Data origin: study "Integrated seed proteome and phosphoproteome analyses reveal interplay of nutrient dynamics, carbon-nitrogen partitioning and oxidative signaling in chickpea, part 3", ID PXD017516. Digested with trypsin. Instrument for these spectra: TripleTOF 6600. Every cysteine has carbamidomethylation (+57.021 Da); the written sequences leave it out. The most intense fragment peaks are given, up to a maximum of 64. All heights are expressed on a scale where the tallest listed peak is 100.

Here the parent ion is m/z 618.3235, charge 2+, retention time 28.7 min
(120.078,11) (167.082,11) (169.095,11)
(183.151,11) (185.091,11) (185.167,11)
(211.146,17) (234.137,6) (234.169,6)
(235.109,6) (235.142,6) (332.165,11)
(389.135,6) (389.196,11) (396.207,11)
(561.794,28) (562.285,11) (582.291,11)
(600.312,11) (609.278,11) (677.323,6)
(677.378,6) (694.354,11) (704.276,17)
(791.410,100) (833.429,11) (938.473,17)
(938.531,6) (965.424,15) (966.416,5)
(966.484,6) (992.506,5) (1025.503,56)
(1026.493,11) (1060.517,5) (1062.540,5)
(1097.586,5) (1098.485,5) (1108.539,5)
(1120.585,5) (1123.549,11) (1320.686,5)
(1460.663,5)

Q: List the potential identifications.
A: LPSFPQYEVR (prob. 0.99)

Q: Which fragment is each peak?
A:
- 167.082: int. PS-H2O
- 183.151: a2
- 185.091: int. PS
- 211.146: b2
- 235.109: int. SF
- 396.207: y6^2
- 677.323: y5-NH3
- 694.354: y5
- 791.410: y6
- 833.429: b7
- 938.473: y7
- 1025.503: y8

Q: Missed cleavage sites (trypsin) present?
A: Zero.

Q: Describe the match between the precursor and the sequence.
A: The calculated value is m/z 618.3246, and the resulting error is -1.8 ppm.